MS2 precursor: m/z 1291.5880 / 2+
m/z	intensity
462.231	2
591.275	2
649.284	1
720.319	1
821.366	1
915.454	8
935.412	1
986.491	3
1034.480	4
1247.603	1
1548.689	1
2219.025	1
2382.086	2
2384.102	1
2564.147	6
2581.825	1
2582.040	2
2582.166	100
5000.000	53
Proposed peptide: AEYGLDATNVGDEGGFAPNIESAER (almost certain)
PTMs: none
Molecular formula: C109H164N30O43
Calculated monoisotopic mass: 2581.1569 Da
Error: +1.8 ppm
Cleavages seen: 12 of 24
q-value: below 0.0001
Observed mass: 2581.161 Da
Residues the ladder does not order: A1-E2, G4-D6, G11-E13, G14-F16, P18-I20, S22-R25
Fragment annotation: 462.231 y4, 591.275 y5, 649.284 b6, 720.319 b7, 821.366 b8, 915.454 y8, 935.412 b9, 986.491 y9, 1034.480 b10, 1247.603 y12, 1548.689 y15, 2219.025 y22, 2382.086 y23, 2582.166 p

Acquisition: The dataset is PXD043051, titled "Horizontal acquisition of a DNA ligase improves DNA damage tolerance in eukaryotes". This one is from Adineta vaga. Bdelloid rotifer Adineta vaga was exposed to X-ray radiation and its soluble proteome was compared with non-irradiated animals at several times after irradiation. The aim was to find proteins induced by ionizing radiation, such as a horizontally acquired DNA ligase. Recorded for this sample: material: whole animal soluble protein extract. Cleavage enzyme: trypsin. The experiment used timsTOF Pro as its mass spectrometer.